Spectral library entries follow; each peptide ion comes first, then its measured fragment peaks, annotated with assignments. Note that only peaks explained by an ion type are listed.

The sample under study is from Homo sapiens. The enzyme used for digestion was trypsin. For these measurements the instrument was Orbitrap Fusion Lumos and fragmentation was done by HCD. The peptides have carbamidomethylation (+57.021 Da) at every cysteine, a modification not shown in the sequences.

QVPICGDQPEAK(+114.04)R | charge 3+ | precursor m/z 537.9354
[
175.118 : 12 y1
183.149 : 31 PI-CO internal
200.139 : 67 a2
211.144 : 18 PI internal
228.134 : 17 b2
333.085 : 23 CGD internal
357.699 : 46 y5(2+)
417.256 : 14 y2
420.260 : 12 b4-H2O
488.293 : 14 y3
543.225 : 30 PICGD internal
692.834 : 33 y11(2+)
714.389 : 100 y5
825.418 : 14 y6-NH3
842.446 : 15 y6
1174.525 : 28 y9
]
Probability: 99%

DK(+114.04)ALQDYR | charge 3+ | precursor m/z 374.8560
[
112.086 : 3 immonium R-NH3
136.075 : 14 immonium Y
158.092 : 5 y1-NH3
175.118 : 21 y1
282.132 : 5 y4-H2O(2+)
321.155 : 8 y2-NH3
338.182 : 100 y2
358.171 : 11 b2
429.209 : 28 b3
453.210 : 21 y3
542.293 : 6 b4
564.242 : 25 y4-NH3
581.268 : 26 y4
]
Probability: 99%

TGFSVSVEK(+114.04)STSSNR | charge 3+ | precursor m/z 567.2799
[
159.076 : 27 b2
159.113 : 22 SV-CO internal
187.107 : 24 SV internal
306.144 : 19 b3
463.227 : 38 y4
474.238 : 21 b5-H2O
502.743 : 25 y8-H2O(2+)
564.274 : 43 y5
604.800 : 27 y10(2+)
651.307 : 100 y6
697.845 : 22 y12(2+)
893.444 : 26 y7
1022.482 : 40 y8
1208.589 : 43 y10
]
Probability: 99%